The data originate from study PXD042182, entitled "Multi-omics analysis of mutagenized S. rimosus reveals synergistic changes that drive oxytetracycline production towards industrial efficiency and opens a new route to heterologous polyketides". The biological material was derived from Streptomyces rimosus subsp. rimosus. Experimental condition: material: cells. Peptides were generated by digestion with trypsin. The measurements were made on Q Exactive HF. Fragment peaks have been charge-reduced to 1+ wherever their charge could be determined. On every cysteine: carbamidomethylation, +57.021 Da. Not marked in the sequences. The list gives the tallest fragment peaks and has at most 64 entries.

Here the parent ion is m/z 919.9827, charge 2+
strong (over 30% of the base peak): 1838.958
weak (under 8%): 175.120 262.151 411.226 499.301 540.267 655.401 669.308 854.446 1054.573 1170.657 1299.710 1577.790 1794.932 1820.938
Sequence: [Gln->pyro-Glu]-QLSVEEVTVTDRPQVR
Assignment confidence: 0.90
Chemical formula: C78H131N23O28
Calculated mass: 1837.9534 Da
Share of listed intensity explained: 89%
Protein match: Proline/betaine transporter (proP3, A0ABY3ZCG1)
Location: 39-54
Order not shown by the fragments: Q1-V4, V7-D11, P13-V15
Fragment annotation: 175.12 is y1; 411.23 is b4; 499.30 is y4; 540.27 is b5; 655.40 is y5; 669.31 is b6; 854.45 is y7-NH3; 1054.57 is y9-NH3; 1170.66 is y10; 1299.71 is y11; 1838.96 is p